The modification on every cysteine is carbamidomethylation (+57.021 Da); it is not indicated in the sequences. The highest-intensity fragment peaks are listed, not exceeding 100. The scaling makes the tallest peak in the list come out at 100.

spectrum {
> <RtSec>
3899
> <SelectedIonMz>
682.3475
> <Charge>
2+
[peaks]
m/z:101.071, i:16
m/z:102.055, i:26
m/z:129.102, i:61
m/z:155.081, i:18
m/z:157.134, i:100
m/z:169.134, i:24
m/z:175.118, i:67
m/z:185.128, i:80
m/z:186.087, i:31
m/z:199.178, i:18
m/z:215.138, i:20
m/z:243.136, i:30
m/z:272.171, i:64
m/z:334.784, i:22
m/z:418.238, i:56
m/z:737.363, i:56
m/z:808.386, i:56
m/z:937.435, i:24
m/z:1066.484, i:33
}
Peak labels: 175.118 -> y1 +R; 418.238 -> y4 +GSV; 737.363 -> y7 +GFD; 808.386 -> y8 +A; 937.435 -> y9 +E; 1066.484 -> y10 +E; 185.128 -> b2 +AL; 157.134 -> a2; 215.138 -> int(IE-CO); 243.136 -> int(IE); 102.055 -> imm. E
Sequences that fit:
1. ALIEEAGFDGSVR (confidence 0.99)
Modifications: none
Intensity explained: 68%
Backbone bonds with an ion: 7 of 12
Precursor neutral mass: 1362.680 Da
Residues whose order the peaks leave open: A1-L2, G7-D9, G10-V12

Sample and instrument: Sample source (organism): Microbacterium sp. LEw-1055. Recorded for this sample: strain: Viu22. The digest was prepared with trypsin. Data were collected on Q Exactive HF.